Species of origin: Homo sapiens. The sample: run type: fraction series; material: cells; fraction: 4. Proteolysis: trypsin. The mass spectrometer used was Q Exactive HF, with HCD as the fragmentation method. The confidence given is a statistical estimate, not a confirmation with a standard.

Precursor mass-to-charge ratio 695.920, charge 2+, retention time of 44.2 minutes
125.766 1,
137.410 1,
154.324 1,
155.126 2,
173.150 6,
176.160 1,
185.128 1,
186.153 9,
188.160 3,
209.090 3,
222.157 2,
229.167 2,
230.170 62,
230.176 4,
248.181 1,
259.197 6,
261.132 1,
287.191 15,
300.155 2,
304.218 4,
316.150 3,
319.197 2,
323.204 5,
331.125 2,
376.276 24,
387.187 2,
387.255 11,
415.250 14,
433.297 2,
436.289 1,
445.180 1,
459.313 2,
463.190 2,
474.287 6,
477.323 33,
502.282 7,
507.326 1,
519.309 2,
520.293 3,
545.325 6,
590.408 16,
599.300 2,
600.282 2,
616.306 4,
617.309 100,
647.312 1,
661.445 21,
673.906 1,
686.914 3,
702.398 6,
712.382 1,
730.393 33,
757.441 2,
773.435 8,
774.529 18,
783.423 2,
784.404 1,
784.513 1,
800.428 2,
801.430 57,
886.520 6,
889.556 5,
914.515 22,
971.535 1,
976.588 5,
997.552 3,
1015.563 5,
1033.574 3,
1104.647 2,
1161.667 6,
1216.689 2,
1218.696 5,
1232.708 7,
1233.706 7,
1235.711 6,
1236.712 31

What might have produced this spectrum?
(+229.16)-GQSDIAITK(+229.16) (prob. 99%)

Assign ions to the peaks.
b4	617.309
tag ion	230.170
b6	801.430
y2	477.323
b5	730.393
y1	376.276
b7	914.515
y4	661.445
y5	774.529
y3	590.408
b1	287.191
b2	415.250
a2	387.255
a6	773.435
b3	502.282
a3	474.287
a5	702.398
a7	886.520
a1	259.197
b8	1015.563
y7	976.588
y6	889.556
b8-H2O	997.552
internal SDI	316.150
precursor-H2O++	686.914
internal SDIA	387.187
b4-NH3	600.282
b4-H2O	599.300
y8	1104.647
internal QSD	331.125
y2-H2O	459.313
internal DIA	300.155
b6-H2O	783.423
internal IA	185.128
b6-NH3	784.404
b5-H2O	712.382

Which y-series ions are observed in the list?
y1, y2, y3, y4, y5, y6, y7 and y8.

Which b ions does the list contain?
b1, b2, b3, b4, b5, b6, b7 and b8.